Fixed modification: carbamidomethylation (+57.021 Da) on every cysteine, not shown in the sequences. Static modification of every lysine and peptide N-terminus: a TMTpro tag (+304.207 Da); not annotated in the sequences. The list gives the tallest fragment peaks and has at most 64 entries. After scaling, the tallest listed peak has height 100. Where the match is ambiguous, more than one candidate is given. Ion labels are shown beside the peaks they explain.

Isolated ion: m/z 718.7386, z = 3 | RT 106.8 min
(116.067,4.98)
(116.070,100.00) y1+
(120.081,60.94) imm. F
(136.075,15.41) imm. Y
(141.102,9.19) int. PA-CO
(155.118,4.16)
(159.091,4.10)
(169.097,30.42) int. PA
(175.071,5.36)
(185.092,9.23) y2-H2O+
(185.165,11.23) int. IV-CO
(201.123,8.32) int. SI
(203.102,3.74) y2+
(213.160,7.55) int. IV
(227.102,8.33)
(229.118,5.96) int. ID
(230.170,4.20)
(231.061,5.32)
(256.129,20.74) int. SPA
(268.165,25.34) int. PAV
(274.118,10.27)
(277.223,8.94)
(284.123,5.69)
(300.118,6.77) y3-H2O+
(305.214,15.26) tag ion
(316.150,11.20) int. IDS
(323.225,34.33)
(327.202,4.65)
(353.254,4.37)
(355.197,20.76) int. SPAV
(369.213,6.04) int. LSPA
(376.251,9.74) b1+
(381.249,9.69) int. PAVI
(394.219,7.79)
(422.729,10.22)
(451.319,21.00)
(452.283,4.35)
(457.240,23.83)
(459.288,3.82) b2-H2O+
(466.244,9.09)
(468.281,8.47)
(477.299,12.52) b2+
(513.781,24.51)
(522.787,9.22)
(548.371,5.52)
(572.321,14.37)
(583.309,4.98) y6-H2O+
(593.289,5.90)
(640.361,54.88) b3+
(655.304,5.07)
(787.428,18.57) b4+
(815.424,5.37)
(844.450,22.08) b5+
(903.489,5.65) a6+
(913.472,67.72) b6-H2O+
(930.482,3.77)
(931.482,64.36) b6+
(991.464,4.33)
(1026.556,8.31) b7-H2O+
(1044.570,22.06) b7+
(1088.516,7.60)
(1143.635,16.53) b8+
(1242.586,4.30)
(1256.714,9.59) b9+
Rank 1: ATYFGSIVLLSPAVIDSP, probability 0.99
PTMs: only the fixed ones
Calculated mass: 2153.1945 Da
Mass error: -0.2 ppm
Explained intensity: 71%
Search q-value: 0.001
Source protein: Phospholipid transfer protein (PLTP, P55058)
Position in protein: 305-322
Precursor neutral mass: 2153.194 Da
Termini: one end was not made by the enzyme
Order taken from the database: L10-D16

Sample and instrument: Sample: Homo sapiens. Digestion enzyme: trypsin. The spectra come from Orbitrap Exploris 480, and fragmentation was by HCD.